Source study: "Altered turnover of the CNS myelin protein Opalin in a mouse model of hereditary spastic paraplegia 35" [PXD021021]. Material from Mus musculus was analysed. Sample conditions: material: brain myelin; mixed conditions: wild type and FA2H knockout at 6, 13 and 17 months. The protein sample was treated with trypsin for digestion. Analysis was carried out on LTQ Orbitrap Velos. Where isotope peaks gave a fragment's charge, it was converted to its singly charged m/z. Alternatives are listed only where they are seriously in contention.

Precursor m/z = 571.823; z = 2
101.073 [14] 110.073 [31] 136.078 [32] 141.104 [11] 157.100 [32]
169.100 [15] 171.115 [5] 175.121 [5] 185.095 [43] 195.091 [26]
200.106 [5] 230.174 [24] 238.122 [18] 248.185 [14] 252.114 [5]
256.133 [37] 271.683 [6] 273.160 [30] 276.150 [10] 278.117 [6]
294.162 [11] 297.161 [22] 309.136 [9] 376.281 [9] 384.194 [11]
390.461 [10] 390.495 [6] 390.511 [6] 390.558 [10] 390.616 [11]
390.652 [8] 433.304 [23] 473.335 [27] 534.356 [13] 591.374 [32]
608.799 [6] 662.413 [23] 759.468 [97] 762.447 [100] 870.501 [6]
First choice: SPAQPAGTGK[+229.1629] (confidence 99%)
Formula: C46[13C]4H84N13[15N]O16
Calculated mass: 1141.6294 Da
Matched intensity: 54%
Protein match: Protein piccolo (Pclo, Q9QYX7)
Residues: 289-298
Protein's organism: Mus musculus
Observed mass: 1141.631 Da
Identified fragments: 759.468 = y6; 185.095 = b2; 256.133 = b3; 591.374 = y4; 157.100 = a2; 230.174 = cleaved tag; 662.413 = y5; 433.304 = y2; 297.161 = internal PAQ; 238.122 = b3-H2O; 169.100 = internal PA; 101.073 = imm(Q); 534.356 = y3; 141.104 = internal PA-CO; 384.194 = b4; 376.281 = y1; 870.501 = y7-NH3; 200.106 = internal AQ